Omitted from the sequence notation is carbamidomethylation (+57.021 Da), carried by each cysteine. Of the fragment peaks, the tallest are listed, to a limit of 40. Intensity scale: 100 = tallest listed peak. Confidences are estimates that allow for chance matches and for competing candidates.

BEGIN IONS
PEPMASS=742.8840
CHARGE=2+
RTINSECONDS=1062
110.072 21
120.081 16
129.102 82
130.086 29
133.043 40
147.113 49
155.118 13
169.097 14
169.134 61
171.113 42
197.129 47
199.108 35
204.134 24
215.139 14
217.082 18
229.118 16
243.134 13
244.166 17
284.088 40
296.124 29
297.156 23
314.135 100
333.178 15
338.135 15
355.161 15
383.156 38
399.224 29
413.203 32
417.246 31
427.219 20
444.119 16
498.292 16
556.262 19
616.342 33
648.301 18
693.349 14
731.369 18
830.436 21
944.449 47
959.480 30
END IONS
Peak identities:
- 147.113: y1
- 417.246: y4
- 616.342: y6
- 731.369: y7
- 830.436: y8
- 959.480: y9
- 693.349: y13++
- 197.129: b2
- 413.203: b4
- 129.102: y1-H2O
- 130.086: y1-NH3
- 169.134: a2
- 296.124: internal PTD-H2O
- 314.135: internal PTD
- 427.219: internal PTDI
- 556.262: internal PTDIE
Peptide call: VPTDIEVDAQGNVK (99%)
Molecular formula: C63H105N17O24
Precursor mass error: +1.1 ppm
Backbone bonds with an ion: 9 of 13
Observed mass: 1483.753 Da
Stretches of unproven order: T3-D4, A9-Q10, G11-V13

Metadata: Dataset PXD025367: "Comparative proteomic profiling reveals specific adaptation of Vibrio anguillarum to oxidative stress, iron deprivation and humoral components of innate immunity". Species: Vibrio anguillarum. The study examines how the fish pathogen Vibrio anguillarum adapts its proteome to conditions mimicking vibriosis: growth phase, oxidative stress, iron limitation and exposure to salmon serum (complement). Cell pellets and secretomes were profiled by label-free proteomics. Proteins were cut into peptides with trypsin. MS/MS on Q Exactive, fragmentation by HCD.